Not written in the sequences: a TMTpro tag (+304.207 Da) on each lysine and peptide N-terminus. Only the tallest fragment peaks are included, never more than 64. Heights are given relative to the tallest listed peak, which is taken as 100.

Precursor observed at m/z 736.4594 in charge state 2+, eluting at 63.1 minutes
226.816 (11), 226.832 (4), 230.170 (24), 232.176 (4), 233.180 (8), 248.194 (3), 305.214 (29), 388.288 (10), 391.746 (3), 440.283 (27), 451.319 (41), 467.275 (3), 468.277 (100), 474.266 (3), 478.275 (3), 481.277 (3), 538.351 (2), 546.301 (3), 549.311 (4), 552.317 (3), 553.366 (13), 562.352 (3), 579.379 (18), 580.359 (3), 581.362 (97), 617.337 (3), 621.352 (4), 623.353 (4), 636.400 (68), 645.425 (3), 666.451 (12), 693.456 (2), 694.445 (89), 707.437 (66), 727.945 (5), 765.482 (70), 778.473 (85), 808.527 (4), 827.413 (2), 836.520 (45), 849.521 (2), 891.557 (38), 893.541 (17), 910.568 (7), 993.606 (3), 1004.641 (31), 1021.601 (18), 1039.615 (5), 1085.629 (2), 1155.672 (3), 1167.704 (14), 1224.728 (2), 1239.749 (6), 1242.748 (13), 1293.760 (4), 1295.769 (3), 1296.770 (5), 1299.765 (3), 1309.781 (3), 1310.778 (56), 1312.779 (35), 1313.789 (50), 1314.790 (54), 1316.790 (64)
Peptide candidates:
* YLIAAGQK, probability 0.99
Formula: C56[13C]14H116N12[15N]4O17
Monoisotopic mass: 1470.9055 Da
Precursor error: -0.9 ppm
Explained intensity: 66%
Bond coverage: 7 of 7
Observed mass: 1470.904 Da
Order not shown by the fragments: none
Peak labels:
226.816 11 ?
226.832 4 ?
230.170 24 ?
232.176 4 ?
233.180 8 ?
248.194 3 ?
305.214 29 cleaved tag
388.288 10 ?
391.746 3 ?
440.283 27 a1
451.319 41 y1
467.275 3 ?
468.277 100 b1
474.266 3 ?
478.275 3 ?
481.277 3 ?
538.351 2 ?
546.301 3 ?
549.311 4 ?
552.317 3 ?
553.366 13 a2
562.352 3 y2-NH3
579.379 18 y2
580.359 3 ?
581.362 97 b2
617.337 3 ?
621.352 4 ?
623.353 4 ?
636.400 68 y3
645.425 3 ?
666.451 12 a3
693.456 2 ?
694.445 89 b3
707.437 66 y4
727.945 5 parent-NH3^2
765.482 70 b4
778.473 85 y5
808.527 4 a5
827.413 2 ?
836.520 45 b5
849.521 2 ?
891.557 38 y6
893.541 17 b6
910.568 7 ?
993.606 3 a7
1004.641 31 y7
1021.601 18 b7
1039.615 5 ?
1085.629 2 ?
1155.672 3 ?
1167.704 14 ?
1224.728 2 ?
1239.749 6 ?
1242.748 13 ?
1293.760 4 ?
1295.769 3 ?
1296.770 5 ?
1299.765 3 ?
1309.781 3 ?
1310.778 56 ?
1312.779 35 ?
1313.789 50 ?
1314.790 54 ?
1316.790 64 ?

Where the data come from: Protease: trypsin. Tandem mass spectra were obtained on Orbitrap Fusion Lumos.